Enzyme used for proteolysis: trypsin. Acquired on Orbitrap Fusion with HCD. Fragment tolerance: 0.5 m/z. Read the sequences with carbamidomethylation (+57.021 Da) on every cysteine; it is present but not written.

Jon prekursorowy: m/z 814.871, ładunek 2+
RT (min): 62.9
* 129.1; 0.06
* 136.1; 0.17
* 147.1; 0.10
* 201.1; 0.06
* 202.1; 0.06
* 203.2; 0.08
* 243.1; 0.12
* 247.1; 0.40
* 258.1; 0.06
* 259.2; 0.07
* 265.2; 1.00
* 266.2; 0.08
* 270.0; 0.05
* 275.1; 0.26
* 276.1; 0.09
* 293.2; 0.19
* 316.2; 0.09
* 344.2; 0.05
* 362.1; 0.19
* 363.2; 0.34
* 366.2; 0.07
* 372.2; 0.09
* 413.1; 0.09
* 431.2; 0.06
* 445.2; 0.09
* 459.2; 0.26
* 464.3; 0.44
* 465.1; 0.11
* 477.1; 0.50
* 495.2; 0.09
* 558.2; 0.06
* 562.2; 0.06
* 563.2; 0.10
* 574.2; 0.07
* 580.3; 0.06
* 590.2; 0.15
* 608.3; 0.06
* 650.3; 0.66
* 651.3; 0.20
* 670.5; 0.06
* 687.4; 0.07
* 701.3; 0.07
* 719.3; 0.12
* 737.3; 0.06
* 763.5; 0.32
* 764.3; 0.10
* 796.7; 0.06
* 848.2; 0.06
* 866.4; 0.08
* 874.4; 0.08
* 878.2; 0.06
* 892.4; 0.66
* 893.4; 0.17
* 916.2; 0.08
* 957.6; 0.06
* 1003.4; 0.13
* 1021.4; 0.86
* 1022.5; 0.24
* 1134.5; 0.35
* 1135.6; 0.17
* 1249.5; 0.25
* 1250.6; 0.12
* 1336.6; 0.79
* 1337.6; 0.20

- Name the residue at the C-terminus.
  Lysine [K].

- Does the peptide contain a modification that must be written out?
  No modification to report.

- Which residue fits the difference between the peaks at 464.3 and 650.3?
  The gap comes to 186.0. The residue that fits is tryptophan (W), residue mass 186.1.

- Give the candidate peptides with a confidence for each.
  EYSDLEEIWTSEK
Confidence: very high, 99%

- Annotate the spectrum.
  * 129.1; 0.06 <y1-H2O>
* 136.1; 0.17 <Y immonium>
* 147.1; 0.10 <y1>
* 201.1; 0.06 <?>
* 202.1; 0.06 <?>
* 203.2; 0.08 <?>
* 243.1; 0.12 <?>
* 247.1; 0.40 <?>
* 258.1; 0.06 <y2-H2O>
* 259.2; 0.07 <y2-NH3>
* 265.2; 1.00 <a2>
* 266.2; 0.08 <?>
* 270.0; 0.05 <?>
* 275.1; 0.26 <b2-H2O>
* 276.1; 0.09 <y2>
* 293.2; 0.19 <b2>
* 316.2; 0.09 <?>
* 344.2; 0.05 <?>
* 362.1; 0.19 <b3-H2O>
* 363.2; 0.34 <y3>
* 366.2; 0.07 <?>
* 372.2; 0.09 <?>
* 413.1; 0.09 <?>
* 431.2; 0.06 <?>
* 445.2; 0.09 <?>
* 459.2; 0.26 <?>
* 464.3; 0.44 <y4>
* 465.1; 0.11 <y4+i>
* 477.1; 0.50 <b4-H2O>
* 495.2; 0.09 <b4>
* 558.2; 0.06 <?>
* 562.2; 0.06 <?>
* 563.2; 0.10 <?>
* 574.2; 0.07 <?>
* 580.3; 0.06 <a5>
* 590.2; 0.15 <b5-H2O>
* 608.3; 0.06 <b5>
* 650.3; 0.66 <y5>
* 651.3; 0.20 <y5+i>
* 670.5; 0.06 <?>
* 687.4; 0.07 <?>
* 701.3; 0.07 <?>
* 719.3; 0.12 <b6-H2O>
* 737.3; 0.06 <b6>
* 763.5; 0.32 <y6>
* 764.3; 0.10 <y6+i>
* 796.7; 0.06 <?>
* 848.2; 0.06 <b7-H2O>
* 866.4; 0.08 <b7>
* 874.4; 0.08 <y7-H2O>
* 878.2; 0.06 <?>
* 892.4; 0.66 <y7>
* 893.4; 0.17 <y7+i>
* 916.2; 0.08 <?>
* 957.6; 0.06 <?>
* 1003.4; 0.13 <y8-H2O>
* 1021.4; 0.86 <y8>
* 1022.5; 0.24 <y8+i>
* 1134.5; 0.35 <y9>
* 1135.6; 0.17 <y9+i>
* 1249.5; 0.25 <y10>
* 1250.6; 0.12 <y10+i>
* 1336.6; 0.79 <y11>
* 1337.6; 0.20 <y11+i>